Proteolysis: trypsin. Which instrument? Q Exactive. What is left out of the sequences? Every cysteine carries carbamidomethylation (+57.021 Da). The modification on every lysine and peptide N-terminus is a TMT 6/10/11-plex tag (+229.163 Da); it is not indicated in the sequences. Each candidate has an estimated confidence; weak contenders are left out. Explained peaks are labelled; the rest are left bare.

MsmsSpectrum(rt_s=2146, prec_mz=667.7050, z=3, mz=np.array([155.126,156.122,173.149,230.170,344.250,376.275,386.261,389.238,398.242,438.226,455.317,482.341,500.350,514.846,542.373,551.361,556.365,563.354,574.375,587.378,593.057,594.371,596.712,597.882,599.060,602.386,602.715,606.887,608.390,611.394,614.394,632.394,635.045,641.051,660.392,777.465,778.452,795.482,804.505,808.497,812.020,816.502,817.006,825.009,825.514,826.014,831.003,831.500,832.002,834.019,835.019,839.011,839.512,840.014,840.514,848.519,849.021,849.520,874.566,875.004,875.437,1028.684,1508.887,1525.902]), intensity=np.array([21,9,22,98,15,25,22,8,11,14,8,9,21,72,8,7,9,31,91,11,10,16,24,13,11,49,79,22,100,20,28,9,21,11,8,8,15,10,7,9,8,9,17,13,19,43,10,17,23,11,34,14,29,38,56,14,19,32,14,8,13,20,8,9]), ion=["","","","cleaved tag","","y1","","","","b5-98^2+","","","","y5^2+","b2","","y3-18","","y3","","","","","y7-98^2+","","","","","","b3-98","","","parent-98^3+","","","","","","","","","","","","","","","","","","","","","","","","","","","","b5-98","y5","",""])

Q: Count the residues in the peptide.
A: Peptide length = 10 residues.

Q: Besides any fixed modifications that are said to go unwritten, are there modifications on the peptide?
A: Yes. Present: phosphorylation on S3 and phosphorylation on S5.

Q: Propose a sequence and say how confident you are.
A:
  RRS(ph)PS(ph)PKPTK (prob. 0.99)

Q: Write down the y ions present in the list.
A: y1, y3 and y5.

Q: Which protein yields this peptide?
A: RNA-binding protein with serine-rich domain 1 (RNPS1, Q15287), residues 153 to 162.